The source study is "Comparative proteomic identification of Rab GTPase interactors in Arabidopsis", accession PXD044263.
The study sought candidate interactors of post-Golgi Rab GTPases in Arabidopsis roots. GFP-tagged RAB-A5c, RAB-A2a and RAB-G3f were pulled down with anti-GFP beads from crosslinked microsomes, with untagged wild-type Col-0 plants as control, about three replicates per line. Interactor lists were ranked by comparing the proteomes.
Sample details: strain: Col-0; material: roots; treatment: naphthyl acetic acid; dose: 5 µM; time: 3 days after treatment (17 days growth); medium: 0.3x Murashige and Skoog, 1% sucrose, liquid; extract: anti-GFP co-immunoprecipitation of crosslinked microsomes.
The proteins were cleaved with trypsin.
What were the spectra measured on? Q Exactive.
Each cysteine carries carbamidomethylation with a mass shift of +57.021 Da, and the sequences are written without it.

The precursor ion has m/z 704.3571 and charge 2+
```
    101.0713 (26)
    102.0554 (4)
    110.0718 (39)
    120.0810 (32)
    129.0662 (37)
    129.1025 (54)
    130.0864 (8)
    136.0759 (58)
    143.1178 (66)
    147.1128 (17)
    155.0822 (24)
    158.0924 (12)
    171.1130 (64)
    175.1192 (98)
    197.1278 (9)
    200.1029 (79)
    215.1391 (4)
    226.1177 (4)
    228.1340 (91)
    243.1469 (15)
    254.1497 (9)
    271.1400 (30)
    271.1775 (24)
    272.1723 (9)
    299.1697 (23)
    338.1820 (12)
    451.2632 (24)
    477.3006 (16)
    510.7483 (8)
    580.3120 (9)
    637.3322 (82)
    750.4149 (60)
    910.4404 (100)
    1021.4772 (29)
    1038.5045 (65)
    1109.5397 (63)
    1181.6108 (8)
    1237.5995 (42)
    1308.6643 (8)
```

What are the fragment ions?
y1: 175.1192
y2: 338.1820
y3: 451.2632
y4: 580.3120
y5: 637.3322
y6: 750.4149
y7: 910.4404
y8: 1038.5045
y9: 1109.5397
y11: 1237.5995
b2: 171.1130
b3: 228.1340
b4: 299.1697
y1-NH3: 158.0924
y8-NH3: 1021.4772
y8-H2O²⁺: 510.7483
a2: 143.1178
a4: 271.1775
internal AG: 129.0662
internal AQ: 200.1029
internal AAQ: 271.1400
immonium Q: 101.0713
immonium E: 102.0554
immonium Y: 136.0759

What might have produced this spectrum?
VAGAAQCLGELYR
Probability correct: 99%

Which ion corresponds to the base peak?
The peak at m/z 910.4404 comes from y7, that is, the last 7 residues (CLGELYR), charge 1+.

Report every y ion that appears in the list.
y1, y2, y3, y4, y5, y6, y7, y8, y9 and y11.